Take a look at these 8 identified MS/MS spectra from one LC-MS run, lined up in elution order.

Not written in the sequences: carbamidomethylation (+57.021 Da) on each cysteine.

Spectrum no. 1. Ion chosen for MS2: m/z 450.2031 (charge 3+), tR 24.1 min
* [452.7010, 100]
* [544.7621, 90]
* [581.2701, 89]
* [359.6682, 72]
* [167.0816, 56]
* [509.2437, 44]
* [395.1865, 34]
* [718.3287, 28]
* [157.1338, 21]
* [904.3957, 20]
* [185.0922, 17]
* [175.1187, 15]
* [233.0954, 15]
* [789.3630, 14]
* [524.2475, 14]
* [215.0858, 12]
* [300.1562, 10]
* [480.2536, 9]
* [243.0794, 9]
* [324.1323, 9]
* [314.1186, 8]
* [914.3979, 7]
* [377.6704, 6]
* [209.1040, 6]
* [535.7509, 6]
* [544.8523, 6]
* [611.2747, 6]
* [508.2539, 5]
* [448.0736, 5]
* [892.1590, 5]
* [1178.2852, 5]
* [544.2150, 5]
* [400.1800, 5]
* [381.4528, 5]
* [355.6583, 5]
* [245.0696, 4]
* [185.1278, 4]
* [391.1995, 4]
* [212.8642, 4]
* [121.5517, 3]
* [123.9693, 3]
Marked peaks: 452.70 is y8++, 544.76 is y10++, 581.27 is y5, 359.67 is y6++, 509.24 is y9++, 395.19 is y7++, 718.33 is y6, 157.13 is internal AL-CO, 904.40 is y8, 175.12 is y1, 233.10 is a2, 789.36 is y7, 524.25 is y4, 300.16 is internal ALD, 243.08 is b2-H2O, 324.13 is internal DAH, 314.12 is b3-H2O, 209.10 is internal AH, 535.75 is y10-H2O++, 185.13 is internal AL
Top hit: EMALDAHGAYDR
Certainty: high, 99%

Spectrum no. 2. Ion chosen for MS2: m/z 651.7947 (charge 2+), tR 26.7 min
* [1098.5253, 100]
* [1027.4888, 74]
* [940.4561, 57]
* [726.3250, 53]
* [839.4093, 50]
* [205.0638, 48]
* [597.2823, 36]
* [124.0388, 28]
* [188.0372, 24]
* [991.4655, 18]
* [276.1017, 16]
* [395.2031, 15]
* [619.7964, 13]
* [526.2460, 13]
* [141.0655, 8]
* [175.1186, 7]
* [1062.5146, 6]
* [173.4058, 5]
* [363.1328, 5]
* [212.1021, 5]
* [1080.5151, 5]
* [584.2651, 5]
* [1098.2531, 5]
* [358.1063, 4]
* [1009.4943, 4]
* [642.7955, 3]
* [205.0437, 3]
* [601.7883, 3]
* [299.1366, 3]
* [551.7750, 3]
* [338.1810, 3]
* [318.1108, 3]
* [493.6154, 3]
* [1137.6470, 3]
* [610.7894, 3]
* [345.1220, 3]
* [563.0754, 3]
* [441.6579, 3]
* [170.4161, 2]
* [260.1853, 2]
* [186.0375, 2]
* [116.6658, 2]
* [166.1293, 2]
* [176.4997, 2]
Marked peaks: 1098.53 is y10, 1027.49 is y9, 940.46 is y8, 726.33 is y6, 839.41 is y7, 205.06 is b2, 597.28 is y5, 276.10 is b3, 395.20 is y3, 619.80 is prec-CH4SO++, 526.25 is y4, 141.07 is b2-CH4SO, 175.12 is y1, 363.13 is b4, 212.10 is b3-CH4SO, 1080.52 is y10-H2O, 642.80 is prec-H2O++, 299.14 is b4-CH4SO, 338.18 is y2, 345.12 is b4-H2O
Top hit: GM[+15.9949]ASTLEAMGYR
Certainty: high, 99%

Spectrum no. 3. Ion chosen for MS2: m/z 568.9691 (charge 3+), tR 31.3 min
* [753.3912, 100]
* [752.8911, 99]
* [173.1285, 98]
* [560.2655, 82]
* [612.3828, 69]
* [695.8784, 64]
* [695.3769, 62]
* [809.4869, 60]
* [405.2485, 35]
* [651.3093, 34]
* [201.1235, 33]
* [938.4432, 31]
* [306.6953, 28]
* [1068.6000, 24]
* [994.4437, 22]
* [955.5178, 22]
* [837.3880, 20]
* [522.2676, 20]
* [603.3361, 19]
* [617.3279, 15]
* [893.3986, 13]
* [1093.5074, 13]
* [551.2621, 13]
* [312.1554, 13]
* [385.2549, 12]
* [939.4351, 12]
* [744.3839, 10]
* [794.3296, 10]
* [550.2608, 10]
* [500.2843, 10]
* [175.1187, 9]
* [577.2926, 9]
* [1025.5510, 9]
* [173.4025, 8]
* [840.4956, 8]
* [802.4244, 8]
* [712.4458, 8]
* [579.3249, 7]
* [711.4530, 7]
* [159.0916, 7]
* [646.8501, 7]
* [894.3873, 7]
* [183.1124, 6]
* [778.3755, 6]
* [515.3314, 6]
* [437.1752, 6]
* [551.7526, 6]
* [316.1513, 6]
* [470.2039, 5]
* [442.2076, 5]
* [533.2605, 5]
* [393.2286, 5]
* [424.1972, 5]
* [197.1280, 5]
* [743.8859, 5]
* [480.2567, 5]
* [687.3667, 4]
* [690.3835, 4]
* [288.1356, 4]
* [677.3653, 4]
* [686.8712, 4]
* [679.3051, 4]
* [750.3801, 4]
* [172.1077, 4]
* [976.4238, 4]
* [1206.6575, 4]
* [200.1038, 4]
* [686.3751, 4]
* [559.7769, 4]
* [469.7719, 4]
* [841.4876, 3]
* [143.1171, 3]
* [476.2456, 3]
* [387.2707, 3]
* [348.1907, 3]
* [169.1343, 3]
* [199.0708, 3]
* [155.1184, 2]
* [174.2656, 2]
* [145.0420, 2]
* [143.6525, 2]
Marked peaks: 753.39 is y13++ isotope, 752.89 is y13++, 173.13 is a2, 612.38 is y5, 695.88 is y12++ isotope, 695.38 is y12++, 651.31 is b12-NH3++, 201.12 is b2, 306.70 is y5++, 1068.60 is y9, 994.44 is b9, 955.52 is y8, 603.34 is y10++, 1093.51 is b10, 312.16 is internal VDP, 744.38 is y13-NH3++, 550.26 is internal PSHLD, 175.12 is y1, 840.50 is y7, 802.42 is y14++, 711.45 is y6, 646.85 is y11++, 183.11 is b2-H2O, 515.33 is y4, 437.18 is internal DPSH, 316.15 is b3, 424.20 is b8-H2O++, 197.13 is internal VP, 743.89 is y13-H2O++, 687.37 is y12-NH3++ isotope, 686.87 is y12-NH3++, 679.31 is internal PSHLDE, 750.38 is b7, 686.38 is y12-H2O++, 387.27 is y3, 169.13 is internal VP-CO
Top hit: TVDPSHLDEVPQIVR
Certainty: high, 99%

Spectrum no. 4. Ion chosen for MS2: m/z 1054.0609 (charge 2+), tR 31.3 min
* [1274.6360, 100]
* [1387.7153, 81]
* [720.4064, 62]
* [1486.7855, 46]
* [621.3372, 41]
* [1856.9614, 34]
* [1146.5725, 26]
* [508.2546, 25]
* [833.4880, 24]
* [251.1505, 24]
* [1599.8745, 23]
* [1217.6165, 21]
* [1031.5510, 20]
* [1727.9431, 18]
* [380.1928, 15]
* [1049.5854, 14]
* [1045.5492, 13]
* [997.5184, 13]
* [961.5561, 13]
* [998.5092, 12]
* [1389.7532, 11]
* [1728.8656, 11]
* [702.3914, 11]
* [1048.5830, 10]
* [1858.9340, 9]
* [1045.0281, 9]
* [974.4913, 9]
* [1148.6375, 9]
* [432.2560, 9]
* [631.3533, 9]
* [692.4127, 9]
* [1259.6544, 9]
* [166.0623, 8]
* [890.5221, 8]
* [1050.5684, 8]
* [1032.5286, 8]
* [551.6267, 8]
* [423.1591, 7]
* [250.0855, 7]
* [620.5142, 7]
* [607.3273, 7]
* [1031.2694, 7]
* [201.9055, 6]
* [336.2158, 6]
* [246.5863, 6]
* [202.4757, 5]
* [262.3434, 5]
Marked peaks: 1274.64 is y13, 1387.72 is y14, 720.41 is b6, 1486.79 is y15, 621.34 is b5, 1856.96 is y18, 1146.57 is y11, 508.25 is b4, 833.49 is b7, 251.15 is b2, 1599.87 is y16, 1217.62 is y12, 1031.55 is y10, 1727.94 is y17, 380.19 is b3, 1045.55 is prec-NH3++, 997.52 is y19++, 961.56 is b9, 702.39 is y7, 432.26 is y4, 631.35 is y6, 692.41 is a6, 1259.65 is b12-NH3, 890.52 is b8
Top hit: IHEQLVLGADTVEAAQGISR
Certainty: high, 99%

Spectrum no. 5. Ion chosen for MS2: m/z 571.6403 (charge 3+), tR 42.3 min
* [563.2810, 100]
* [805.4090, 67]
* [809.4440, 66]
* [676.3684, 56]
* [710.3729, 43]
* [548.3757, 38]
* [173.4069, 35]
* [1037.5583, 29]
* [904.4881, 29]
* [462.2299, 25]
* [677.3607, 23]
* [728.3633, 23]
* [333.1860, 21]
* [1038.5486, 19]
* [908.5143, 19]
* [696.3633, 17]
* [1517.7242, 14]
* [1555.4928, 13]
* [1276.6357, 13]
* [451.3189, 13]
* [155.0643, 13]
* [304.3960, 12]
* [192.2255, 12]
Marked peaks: 563.28 is y5, 805.41 is y7, 809.44 is b8, 676.37 is y6, 710.37 is b7, 1037.56 is b10, 904.49 is y8, 462.23 is y4, 333.19 is y3, 908.51 is b9
Top hit: IPEIADAVVEITETGR
Certainty: fairly high, 90%

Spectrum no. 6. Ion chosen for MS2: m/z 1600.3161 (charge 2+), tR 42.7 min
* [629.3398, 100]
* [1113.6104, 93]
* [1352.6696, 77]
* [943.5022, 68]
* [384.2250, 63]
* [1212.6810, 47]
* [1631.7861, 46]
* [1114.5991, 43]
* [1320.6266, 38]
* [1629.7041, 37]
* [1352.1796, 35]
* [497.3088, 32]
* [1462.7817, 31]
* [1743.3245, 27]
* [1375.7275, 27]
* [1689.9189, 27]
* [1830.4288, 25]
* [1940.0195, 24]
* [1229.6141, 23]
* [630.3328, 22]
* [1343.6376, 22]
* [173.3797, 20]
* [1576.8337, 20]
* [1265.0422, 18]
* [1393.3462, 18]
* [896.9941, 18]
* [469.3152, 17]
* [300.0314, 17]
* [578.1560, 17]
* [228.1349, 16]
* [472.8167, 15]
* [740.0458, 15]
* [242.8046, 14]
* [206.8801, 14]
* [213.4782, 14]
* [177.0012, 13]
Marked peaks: 629.34 is y6, 1113.61 is y12, 1352.67 is y26++ isotope, 943.50 is y10, 384.23 is b4, 1212.68 is y13, 1114.60 is b11-NH3, 1352.18 is y26++, 497.31 is b5, 1462.78 is y15, 1375.73 is y14, 1689.92 is y17, 1940.02 is y19, 1343.64 is y26-NH3++, 469.32 is a5, 228.13 is b2
Top hit: NIVGIPTTAYTESYNLSYVGIGGSIPASAQR
Certainty: fairly high, 90%

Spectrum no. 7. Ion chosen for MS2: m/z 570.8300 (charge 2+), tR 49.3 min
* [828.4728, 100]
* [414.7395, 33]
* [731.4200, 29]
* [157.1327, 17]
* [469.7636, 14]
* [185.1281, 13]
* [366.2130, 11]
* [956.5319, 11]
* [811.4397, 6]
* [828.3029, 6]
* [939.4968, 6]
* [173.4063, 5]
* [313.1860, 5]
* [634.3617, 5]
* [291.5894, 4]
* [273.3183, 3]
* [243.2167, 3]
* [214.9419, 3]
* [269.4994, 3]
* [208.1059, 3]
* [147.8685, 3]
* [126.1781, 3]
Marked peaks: 828.47 is y8, 414.74 is y8++, 731.42 is y7, 157.13 is a2, 185.13 is b2, 366.21 is y7++, 956.53 is y9, 811.44 is y8-NH3, 939.50 is y9-NH3, 313.19 is b3, 634.36 is y6
Top hit: AIQPPAFAIGR
Certainty: fairly high, 90%

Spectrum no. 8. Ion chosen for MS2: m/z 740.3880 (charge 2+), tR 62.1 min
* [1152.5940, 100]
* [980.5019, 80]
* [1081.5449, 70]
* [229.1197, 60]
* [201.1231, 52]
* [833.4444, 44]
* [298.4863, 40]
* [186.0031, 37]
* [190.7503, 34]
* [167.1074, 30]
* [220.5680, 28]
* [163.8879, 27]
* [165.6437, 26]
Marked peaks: 1152.59 is y10, 980.50 is y8, 1081.54 is y9, 229.12 is b2, 201.12 is a2, 833.44 is y7
Top hit: DLVATFLEEVSTR
Certainty: fairly high, 90%

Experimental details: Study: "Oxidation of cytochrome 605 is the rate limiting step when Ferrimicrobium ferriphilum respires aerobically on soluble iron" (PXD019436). This one is from Ferrimicrobium acidiphilum DSM 19497. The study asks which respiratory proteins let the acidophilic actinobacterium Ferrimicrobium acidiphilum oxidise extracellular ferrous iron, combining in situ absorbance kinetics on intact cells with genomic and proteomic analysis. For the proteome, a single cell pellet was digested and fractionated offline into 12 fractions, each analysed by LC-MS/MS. The proteins underwent trypsin digestion. Instrument: Orbitrap Fusion; fragmentation: HCD.